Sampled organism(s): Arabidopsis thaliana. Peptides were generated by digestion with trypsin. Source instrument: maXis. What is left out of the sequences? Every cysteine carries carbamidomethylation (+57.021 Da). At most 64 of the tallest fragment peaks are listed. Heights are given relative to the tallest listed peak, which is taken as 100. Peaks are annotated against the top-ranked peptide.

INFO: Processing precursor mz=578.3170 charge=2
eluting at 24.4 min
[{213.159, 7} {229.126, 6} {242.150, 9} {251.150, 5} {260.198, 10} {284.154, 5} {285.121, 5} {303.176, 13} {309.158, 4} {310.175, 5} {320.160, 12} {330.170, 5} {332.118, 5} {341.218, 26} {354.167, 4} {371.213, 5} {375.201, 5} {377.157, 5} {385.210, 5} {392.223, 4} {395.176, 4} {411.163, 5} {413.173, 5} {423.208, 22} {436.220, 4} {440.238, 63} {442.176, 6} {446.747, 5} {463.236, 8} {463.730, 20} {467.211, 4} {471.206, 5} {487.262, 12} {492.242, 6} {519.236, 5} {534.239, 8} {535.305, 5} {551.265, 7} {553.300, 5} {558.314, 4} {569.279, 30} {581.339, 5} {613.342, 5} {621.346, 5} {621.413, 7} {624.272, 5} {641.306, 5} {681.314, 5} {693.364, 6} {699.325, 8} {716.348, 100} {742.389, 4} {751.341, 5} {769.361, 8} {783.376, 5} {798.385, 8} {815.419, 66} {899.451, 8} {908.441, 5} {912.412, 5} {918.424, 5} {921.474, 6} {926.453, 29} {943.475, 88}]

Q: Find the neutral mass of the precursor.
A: The expression (m/z − 1.00728) × 2 evaluates to 1154.619 Da.

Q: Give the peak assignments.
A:
m/z 213.159: b(2)
m/z 229.126: y(2)-NH3
m/z 242.150: int. IQ
m/z 303.176: y(3)
m/z 341.218: b(3)
m/z 375.201: int. QVF
m/z 423.208: y(4)-NH3
m/z 440.238: y(4)
m/z 463.236: y(8)-H2O++
m/z 463.730: y(8)-NH3++
m/z 551.265: y(5)-H2O
m/z 569.279: y(5)
m/z 699.325: y(6)-NH3
m/z 716.348: y(6)
m/z 798.385: y(7)-NH3
m/z 815.419: y(7)
m/z 926.453: y(8)-NH3
m/z 943.475: y(8)

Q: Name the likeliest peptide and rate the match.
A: VIQVFEHGAR
How sure: near certain

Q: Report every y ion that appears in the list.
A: y3, y4, y5, y6, y7 and y8.

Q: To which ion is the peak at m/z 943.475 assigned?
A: The ion at m/z 943.475 is y(8), corresponding to the last 8 residues (QVFEHGAR), charge 1+.

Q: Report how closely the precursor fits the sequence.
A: Compared with the calculated m/z (578.3171), the error amounts to -0.2 ppm.